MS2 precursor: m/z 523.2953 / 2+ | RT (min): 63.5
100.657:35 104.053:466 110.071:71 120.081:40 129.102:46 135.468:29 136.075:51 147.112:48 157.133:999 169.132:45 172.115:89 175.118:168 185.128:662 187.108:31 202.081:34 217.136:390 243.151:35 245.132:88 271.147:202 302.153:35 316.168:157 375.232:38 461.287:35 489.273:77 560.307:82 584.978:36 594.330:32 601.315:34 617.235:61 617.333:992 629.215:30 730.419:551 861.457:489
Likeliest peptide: AIMLGANSIR [almost certain]
Precursor mass error: +1.0 ppm | Intensity explained: 85% | Bond coverage: 7 of 9 | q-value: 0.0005 | Order not shown by the fragments: A1-I2, S8-I9
Assignments: y1 +R 175.118; y3 +SI 375.232; y4 +N 489.273; y5 +A 560.307; y6 +G 617.333; y7 +L 730.419; y8 +M 861.457; b2 +AI 185.128; b3 +M 316.168; a2 157.133; internal NS 202.081; internal IM-CO 217.136; internal IM 245.132; internal MLG 302.153; imm M 104.053

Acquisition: Cleaved with trypsin. Setup: Q Exactive, HCD.